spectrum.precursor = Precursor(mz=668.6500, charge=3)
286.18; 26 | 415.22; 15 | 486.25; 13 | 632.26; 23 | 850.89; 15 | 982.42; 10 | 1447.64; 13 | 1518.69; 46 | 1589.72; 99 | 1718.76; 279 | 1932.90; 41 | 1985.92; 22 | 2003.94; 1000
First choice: AK(hib)EAAALGSHGSC(cam)SSEVEK
Assignment confidence: 40%
Alternative assignments: none
Measured neutral mass: 2002.928 Da
Assignments:
- precursor, 2003.94
- y17, 1718.76
- y16, 1589.72
- y15, 1518.69
- y18, 1932.90
- b2, 286.18
- y12++, 632.26
- b3, 415.22
- y17-H2O++, 850.89
- b4, 486.25
- y14, 1447.64
- y9, 982.42

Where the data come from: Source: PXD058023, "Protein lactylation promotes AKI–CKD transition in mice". Sampled organism(s): Mus musculus. Sample conditions: material: kidney. Proteins were cut into peptides with trypsin. Data acquired on timsTOF Pro. Fragment m/z values are singly charged equivalents where a charge could be assigned, and as recorded otherwise.